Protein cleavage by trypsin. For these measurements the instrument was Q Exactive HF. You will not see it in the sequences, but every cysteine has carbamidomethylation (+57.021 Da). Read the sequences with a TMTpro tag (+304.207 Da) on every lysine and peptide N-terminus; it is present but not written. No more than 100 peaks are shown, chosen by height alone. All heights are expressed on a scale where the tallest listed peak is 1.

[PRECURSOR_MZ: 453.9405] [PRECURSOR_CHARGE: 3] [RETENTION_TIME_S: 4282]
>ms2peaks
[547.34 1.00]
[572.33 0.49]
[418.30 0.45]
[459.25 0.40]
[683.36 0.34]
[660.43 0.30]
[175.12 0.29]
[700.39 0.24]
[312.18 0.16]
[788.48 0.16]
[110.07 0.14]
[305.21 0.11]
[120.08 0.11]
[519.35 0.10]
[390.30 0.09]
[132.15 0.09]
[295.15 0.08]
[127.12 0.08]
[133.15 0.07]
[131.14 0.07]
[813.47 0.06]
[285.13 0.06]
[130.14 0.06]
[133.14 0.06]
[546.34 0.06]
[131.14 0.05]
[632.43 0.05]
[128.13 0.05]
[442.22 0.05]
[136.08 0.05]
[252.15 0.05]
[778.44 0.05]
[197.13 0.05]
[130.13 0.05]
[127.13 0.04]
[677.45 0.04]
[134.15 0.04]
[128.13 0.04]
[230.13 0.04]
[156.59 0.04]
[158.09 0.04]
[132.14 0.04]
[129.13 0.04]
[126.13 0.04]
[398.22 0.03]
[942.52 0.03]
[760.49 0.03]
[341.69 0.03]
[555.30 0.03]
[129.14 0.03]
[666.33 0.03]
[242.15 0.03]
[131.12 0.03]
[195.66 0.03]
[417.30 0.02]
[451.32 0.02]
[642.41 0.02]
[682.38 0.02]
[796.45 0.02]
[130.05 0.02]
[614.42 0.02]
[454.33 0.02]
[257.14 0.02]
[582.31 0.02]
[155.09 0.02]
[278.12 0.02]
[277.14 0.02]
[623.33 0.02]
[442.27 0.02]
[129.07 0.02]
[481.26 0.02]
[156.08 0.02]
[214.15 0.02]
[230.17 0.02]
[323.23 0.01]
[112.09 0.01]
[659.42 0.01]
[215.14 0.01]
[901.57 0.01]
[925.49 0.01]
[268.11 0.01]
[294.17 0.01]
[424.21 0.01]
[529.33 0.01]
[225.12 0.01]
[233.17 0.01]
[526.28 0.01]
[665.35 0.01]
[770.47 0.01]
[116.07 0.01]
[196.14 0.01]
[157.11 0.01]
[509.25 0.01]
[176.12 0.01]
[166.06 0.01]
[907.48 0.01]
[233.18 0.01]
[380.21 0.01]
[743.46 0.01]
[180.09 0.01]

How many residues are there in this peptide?
It has 8 residues.

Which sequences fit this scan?
LELQLFHR, probability 99%

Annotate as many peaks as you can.
110.07,imm(H)
112.09,imm(R-NH3)
120.08,imm(F)
126.13,tag reporter
127.12,tag reporter
127.13,tag reporter
128.13,tag reporter
128.13,tag reporter
129.13,tag reporter
129.14,tag reporter
130.13,tag reporter
130.14,tag reporter
131.14,tag reporter
131.14,tag reporter
132.14,tag reporter
132.15,tag reporter
133.14,tag reporter
133.15,tag reporter
134.15,tag reporter
156.59,y2^2
157.11,y1-H2O
158.09,y1-NH3
175.12,y1
176.12,y1 13C
214.15,internal LQ-CO
230.13,y3^2
242.15,internal LQ
257.14,internal FH-CO
285.13,internal FH
294.17,y2-H2O
295.15,y2-NH3
305.21,cleaved tag
312.18,y2
390.30,a1
398.22,internal LFH
418.30,b1
442.22,y3-NH3
459.25,y3
519.35,a2
526.28,internal QLFH
529.33,b2-H2O
547.34,b2
555.30,y4-NH3
572.33,y4
632.43,a3
642.41,b3-H2O
660.43,b3
683.36,y5-NH3
700.39,y5
760.49,a4
770.47,b4-H2O
788.48,b4
796.45,y6-NH3
813.47,y6
901.57,b5
925.49,y7-NH3
942.52,y7

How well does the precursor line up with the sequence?
Calculated m/z: 453.9404; error: +0.1 ppm.

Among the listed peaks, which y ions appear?
y1, y2, y3, y4, y5, y6 and y7.